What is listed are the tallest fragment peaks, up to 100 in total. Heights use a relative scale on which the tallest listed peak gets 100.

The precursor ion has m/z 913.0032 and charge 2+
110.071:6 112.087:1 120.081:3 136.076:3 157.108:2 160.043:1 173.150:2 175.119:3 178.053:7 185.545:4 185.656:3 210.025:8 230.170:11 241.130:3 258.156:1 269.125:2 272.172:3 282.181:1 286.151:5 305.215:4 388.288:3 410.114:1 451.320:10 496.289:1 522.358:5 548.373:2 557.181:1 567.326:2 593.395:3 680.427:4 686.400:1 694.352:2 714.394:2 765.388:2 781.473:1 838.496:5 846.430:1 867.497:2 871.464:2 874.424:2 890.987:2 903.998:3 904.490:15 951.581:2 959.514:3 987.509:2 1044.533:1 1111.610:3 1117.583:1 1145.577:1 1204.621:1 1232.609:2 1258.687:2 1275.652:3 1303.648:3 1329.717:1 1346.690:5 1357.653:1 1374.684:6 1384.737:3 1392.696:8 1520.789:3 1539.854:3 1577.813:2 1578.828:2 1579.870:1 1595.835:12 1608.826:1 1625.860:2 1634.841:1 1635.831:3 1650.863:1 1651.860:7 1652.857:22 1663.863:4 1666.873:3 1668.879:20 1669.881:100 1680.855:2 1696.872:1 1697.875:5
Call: REPLAFC[Carbamidomethyl]LGTSAAK[TMTpro], probability 99%
Calculated mass: 1823.9888 Da; Mass error: +1.6 ppm; Matched intensity: 31%; Bonds covered: 11 of 13; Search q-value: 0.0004; Order taken from the database: R1-E2, P3-L4
Fragment ions: {"112.087": "Imm-R-NH3", "120.081": "Imm-F", "258.156": "a2", "269.125": "b2-NH3", "282.181": "internal PLA", "286.151": "b2", "305.215": "intact tag", "451.320": "y1", "496.289": "b4", "522.358": "y2", "567.326": "b5", "593.395": "y3", "680.427": "y4", "686.400": "a6", "714.394": "b6", "781.473": "y5", "838.496": "y6", "846.430": "a7", "874.424": "b7", "903.998": "prec-H2O^2", "904.490": "prec-NH3^2", "951.581": "y7", "959.514": "a8", "987.509": "b8", "1044.533": "b9", "1111.610": "y8", "1117.583": "a10", "1145.577": "b10", "1204.621": "a11", "1232.609": "b11", "1258.687": "y9", "1275.652": "a12", "1303.648": "b12", "1329.717": "y10", "1346.690": "a13", "1357.653": "b13-NH3", "1374.684": "b13", "1539.854": "y12", "1651.860": "y13-NH3"}

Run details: The study covers Acyrthosiphon pisum and Mus musculus. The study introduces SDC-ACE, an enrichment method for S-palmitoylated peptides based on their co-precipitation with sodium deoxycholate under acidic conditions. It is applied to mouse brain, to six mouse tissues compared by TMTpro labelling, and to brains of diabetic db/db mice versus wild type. The sample: material: tissue membrane protein fraction (pooled TMT mix of six tissues); tmt channels: kidney, heart, brain, liver, brown adipose tissue, white adipose tissue (2 replicates each), tissue mixture; extract: SDC-ACE enriched de-palmitoylated peptides; method: TMTpro labelling, high pH RP fractionation, Orbitrap Exploris 480, HCD; fraction: high pH fraction 05. Protein cleavage by trypsin. Fragmentation mode: HCD.